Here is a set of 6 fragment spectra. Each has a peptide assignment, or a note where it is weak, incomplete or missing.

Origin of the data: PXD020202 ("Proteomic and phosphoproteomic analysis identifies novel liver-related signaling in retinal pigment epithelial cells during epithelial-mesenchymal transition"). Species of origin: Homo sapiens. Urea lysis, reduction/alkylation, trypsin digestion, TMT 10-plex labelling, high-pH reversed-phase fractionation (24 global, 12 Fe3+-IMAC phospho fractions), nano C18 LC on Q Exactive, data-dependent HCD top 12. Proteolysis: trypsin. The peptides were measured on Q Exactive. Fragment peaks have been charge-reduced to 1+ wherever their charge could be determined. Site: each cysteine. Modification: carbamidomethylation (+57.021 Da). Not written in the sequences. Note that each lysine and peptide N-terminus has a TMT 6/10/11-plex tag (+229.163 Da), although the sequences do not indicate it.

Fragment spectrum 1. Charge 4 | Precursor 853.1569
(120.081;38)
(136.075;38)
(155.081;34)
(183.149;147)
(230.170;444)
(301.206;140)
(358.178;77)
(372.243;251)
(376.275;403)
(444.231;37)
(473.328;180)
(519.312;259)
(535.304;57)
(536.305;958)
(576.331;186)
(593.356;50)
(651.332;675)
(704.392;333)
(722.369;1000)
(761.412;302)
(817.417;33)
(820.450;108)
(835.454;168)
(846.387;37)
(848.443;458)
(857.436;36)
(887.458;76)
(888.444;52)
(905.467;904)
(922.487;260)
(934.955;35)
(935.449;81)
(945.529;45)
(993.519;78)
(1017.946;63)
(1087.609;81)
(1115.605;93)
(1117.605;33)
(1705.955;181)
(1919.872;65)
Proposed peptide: AAFGQGSGPIM[Oxidation]LDEVQCTGTEASLADCK and a sodium ion in place of a proton (+21.982 Da), position not fixed by the fragments
Certainty: 90%
Observed mass: 3408.598 Da
Annotation:
y1+: 376.275
y2+: 536.305
y3+: 651.332
y4+: 722.369
y5+: 835.454
y6+: 922.487
y7+: 993.519
y13++: 846.387
y15+: 1919.872
y16++: 1017.946
b1+: 301.206
b2+: 372.243
b3+: 519.312
b4+: 576.331
b5+: 704.392
b6+: 761.412
b7+: 848.443
b8+: 905.467
b10+: 1115.605
b8-H2O+: 887.458
b8-NH3+: 888.444
a7+: 820.450
a10+: 1087.609
int. GP: 155.081
int. PIM[Oxidation]: 358.178
imm(F): 120.081
tag ion: 230.170

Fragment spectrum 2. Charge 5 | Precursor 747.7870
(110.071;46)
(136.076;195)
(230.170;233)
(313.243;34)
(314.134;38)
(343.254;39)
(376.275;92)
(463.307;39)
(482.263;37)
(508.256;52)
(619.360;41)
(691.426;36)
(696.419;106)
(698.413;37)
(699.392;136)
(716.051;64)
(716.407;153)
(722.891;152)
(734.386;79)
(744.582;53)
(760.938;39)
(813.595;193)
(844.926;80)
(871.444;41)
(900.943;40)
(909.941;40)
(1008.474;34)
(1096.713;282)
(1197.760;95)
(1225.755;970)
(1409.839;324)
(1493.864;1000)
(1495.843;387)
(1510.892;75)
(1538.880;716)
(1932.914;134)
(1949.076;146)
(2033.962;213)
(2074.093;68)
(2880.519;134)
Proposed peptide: LLKPGEEPSEYTDEEDTKDHN[Deamidated]KQD
Certainty: 98%
Elemental formula: C150[13C]16H260N34[15N]4O58
Calculated monoisotopic mass: 3733.8982 Da
Precursor error: +0.1 ppm
Observed mass: 3733.899 Da
Annotation:
y3+: 619.360
y4+: 734.386
y5+: 871.444
y8++: 722.891
y8+++: 482.263
y10++: 844.926
y12+: 1932.914
y13+: 2033.962
b1+: 343.254
b3+: 813.595
b6+: 1096.713
b7+: 1225.755
b9+: 1409.839
b10+: 1538.880
y11-NH3++: 900.943
y13-H2O++: 1008.474
b9-H2O++: 696.419
b10-H2O++: 760.938
a7+: 1197.760
a10+: 1510.892
int. EPS: 314.134
imm(H): 110.071
imm(Y): 136.076
tag ion: 230.170

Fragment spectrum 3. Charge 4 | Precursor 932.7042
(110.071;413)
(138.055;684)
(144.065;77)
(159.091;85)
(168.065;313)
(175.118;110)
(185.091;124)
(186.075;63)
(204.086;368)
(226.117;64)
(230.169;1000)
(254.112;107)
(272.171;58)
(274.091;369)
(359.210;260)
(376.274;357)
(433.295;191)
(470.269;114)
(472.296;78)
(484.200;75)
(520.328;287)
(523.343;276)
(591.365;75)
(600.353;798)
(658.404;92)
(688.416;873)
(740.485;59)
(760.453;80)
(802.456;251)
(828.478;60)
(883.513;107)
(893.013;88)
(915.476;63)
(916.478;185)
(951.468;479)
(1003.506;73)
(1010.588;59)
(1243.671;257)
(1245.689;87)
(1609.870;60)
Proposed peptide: EIQWES[Phospho]LTTSAAEGAHPSPLM[Oxidation]PHENPASGK picked at isotope +1
Certainty: 45%
Also possible: EIQWESLTTSAAEGAHPS[Phospho]PLM[Oxidation]PHENPASGK picked at isotope +1 (prob. 25%); EIQWESLTTS[Phospho]AAEGAHPSPLM[Oxidation]PHENPASGK picked at isotope +1 (prob. 10%); EIQWESLTT[Phospho]SAAEGAHPSPLM[Oxidation]PHENPASGK picked at isotope +1 (prob. 5%)
Positional isomers that this scan does not fully resolve.
Observed mass: 3726.788 Da (M+1 peak)
Annotation, assuming the first:
y1+: 376.274
y2+: 433.295
y3+: 520.328
y4+: 591.365
y5+: 688.416
y6+: 802.456
b1+: 359.210
b2+: 472.296
b3+: 600.353
b5+: 915.476
int. PS: 185.091
imm(H): 110.071
imm(W): 159.091
tag ion: 230.169
b5+ M+1: 916.478

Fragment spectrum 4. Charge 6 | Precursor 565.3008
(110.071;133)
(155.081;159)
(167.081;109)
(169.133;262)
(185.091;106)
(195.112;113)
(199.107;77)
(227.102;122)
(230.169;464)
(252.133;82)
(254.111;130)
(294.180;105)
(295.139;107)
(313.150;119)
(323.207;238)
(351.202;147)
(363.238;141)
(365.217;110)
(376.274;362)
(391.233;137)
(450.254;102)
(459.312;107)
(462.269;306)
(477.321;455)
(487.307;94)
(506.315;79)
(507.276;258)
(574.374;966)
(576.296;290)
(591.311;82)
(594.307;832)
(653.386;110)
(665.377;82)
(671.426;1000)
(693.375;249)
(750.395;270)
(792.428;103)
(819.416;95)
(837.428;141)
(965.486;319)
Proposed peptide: YGGSVGSQPPPVAPEPGPVPSSPSQEPPTK picked at isotope +1
Certainty: 90%
Elemental formula: C146[13C]8H239N35[15N]2O48
Calculated monoisotopic mass: 3384.7607 Da
Observed mass: 3385.761 Da (M+1 peak)
Annotation:
y1+: 376.274
y2+: 477.321
y3+: 574.374
y4+: 671.426
b2+: 450.254
b3+: 507.276
b4+: 594.307
b5+: 693.375
b6+: 750.395
b7+: 837.428
b8+: 965.486
y2-H2O+: 459.312
b4-H2O+: 576.296
b7-H2O+: 819.416
a5+: 665.377
int. PG: 155.081
int. PS-H2O: 167.081
int. PS: 185.091
int. PP: 195.112
int. PT: 199.107
int. PE: 227.102
int. PGP: 252.133
int. PPV: 294.180
int. SQP-H2O: 295.139
int. SQP: 313.150
int. PGPV: 351.202
int. PPVA: 365.217
int. PPPV: 391.233
int. PPPVA: 462.269
int. PPVAPE: 591.311
tag ion: 230.169

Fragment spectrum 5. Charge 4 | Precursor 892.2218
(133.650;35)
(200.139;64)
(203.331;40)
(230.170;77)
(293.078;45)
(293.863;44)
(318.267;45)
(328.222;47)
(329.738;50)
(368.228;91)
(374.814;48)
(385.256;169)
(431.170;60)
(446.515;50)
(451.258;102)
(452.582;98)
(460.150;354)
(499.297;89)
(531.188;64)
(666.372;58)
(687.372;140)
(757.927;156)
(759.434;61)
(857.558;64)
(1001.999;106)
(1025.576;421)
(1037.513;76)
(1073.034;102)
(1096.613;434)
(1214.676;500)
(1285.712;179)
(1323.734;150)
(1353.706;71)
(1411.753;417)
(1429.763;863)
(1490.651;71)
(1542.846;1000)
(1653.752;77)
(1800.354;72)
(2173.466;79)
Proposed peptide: RITWDELAASGLPSCDAAVNLAGENILNPLR
Certainty: 90%
Elemental formula: C152[13C]4H254N43[15N]O49S
Calculated monoisotopic mass: 3564.8562 Da
Precursor error: +0.5 ppm
Observed mass: 3564.858 Da
Termini: one end was not made by the enzyme
Annotation:
y3+: 385.256
y4+: 499.297
y9+: 1025.576
y10+: 1096.613
y12+: 1323.734
b5++: 451.258
b8+: 1214.676
b9+: 1285.712
b11+: 1429.763
b12+: 1542.846
y3-NH3+: 368.228
b11-H2O+: 1411.753
int. PSCD: 460.150
int. PSCDA: 531.188
tag ion: 230.170

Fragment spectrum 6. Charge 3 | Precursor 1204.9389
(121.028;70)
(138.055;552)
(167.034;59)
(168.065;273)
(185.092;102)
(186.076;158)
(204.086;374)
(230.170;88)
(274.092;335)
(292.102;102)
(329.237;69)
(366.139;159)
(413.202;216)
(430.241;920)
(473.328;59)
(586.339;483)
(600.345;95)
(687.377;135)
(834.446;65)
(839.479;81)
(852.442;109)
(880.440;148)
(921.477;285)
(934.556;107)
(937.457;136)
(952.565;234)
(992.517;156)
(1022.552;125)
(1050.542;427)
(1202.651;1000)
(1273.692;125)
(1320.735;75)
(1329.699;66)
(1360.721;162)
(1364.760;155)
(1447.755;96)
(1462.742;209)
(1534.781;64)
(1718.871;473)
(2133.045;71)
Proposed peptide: S[Phospho]M[Oxidation]LEVPRSISVPPS[Phospho]PSDIPPPGPPRVFPPR picked at isotope +2
Certainty: 15%
Also possible: S[Phospho]M[Oxidation]LEVPRSISVPPSPS[Phospho]DIPPPGPPRVFPPR picked at isotope +2 (prob. 10%); S[Phospho]M[Oxidation]LEVPRSIS[Phospho]VPPSPSDIPPPGPPRVFPPR picked at isotope +2 (prob. 5%); S[Phospho]M[Oxidation]LEVPRS[Phospho]ISVPPSPSDIPPPGPPRVFPPR picked at isotope +2 (prob. 5%)
Positional isomers that this scan does not fully resolve.
Observed mass: 3611.795 Da (M+2 peak)
Annotation, assuming the first:
b13+: 1718.871
y11-NH3++: 600.345
tag ion: 230.170